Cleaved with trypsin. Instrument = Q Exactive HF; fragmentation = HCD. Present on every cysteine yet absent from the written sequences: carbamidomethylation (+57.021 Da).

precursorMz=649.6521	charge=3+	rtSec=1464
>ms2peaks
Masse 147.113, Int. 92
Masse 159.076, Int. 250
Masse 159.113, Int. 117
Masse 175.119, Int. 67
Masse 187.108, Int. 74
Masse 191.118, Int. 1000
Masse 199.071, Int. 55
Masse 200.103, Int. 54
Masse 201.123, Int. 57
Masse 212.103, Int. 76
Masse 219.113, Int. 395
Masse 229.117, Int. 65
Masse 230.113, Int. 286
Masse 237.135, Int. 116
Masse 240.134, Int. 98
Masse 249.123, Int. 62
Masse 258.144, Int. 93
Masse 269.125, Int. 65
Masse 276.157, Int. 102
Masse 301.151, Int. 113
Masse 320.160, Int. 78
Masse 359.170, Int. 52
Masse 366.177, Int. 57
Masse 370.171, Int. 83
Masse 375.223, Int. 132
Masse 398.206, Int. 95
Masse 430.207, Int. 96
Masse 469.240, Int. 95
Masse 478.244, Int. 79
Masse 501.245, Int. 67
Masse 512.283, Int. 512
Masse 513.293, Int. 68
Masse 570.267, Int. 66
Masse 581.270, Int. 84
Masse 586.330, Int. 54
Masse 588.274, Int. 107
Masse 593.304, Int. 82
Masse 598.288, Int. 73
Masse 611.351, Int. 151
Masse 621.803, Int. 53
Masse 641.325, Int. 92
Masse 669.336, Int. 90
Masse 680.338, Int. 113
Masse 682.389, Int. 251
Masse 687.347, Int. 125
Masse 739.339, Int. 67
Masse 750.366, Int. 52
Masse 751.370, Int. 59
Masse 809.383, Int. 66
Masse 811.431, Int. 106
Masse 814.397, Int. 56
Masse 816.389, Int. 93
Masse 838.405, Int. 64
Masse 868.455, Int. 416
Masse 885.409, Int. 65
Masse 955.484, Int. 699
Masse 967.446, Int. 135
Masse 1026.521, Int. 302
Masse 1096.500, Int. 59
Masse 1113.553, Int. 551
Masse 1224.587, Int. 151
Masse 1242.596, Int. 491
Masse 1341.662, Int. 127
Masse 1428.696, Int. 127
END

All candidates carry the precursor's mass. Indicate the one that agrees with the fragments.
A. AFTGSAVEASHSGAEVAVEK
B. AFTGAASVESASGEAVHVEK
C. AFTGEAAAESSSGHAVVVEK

AFTGAASVESASGEAVHVEK, candidate B.

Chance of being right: 0.99
Annotation: {"y1 +K": 147.113, "y2 +E": 276.157, "y3 +V": 375.223, "y4 +H": 512.283, "y5 +V": 611.351, "y6 +A": 682.389, "y7 +E": 811.431, "y8 +G": 868.455, "y9 +S": 955.484, "y9++": 478.244, "y10 +A": 1026.521, "y11 +S": 1113.553, "y12 +E": 1242.596, "y12++": 621.803, "y13 +V": 1341.662, "y14 +S": 1428.696, "y15++ +A": 750.366, "y17++ +GA": 814.397, "b2 +AF": 219.113, "b3 +T": 320.160, "y2-H2O": 258.144, "y9-H2O++": 469.240, "y12-H2O": 1224.587, "b4-H2O": 359.170, "b5-H2O": 430.207, "b6-H2O": 501.245, "b7-H2O": 588.274, "b8-H2O": 687.347, "b9-H2O": 816.389, "a2": 191.118, "internal TG": 159.076, "internal SV-CO": 159.113, "internal SV": 187.108, "internal GAA": 200.103, "internal VE-CO": 201.123, "internal TGA-H2O": 212.103, "internal VE": 229.117, "internal TGA": 230.113, "internal VH": 237.135, "internal FT": 249.123, "internal TGAA": 301.151, "internal HVE": 366.177}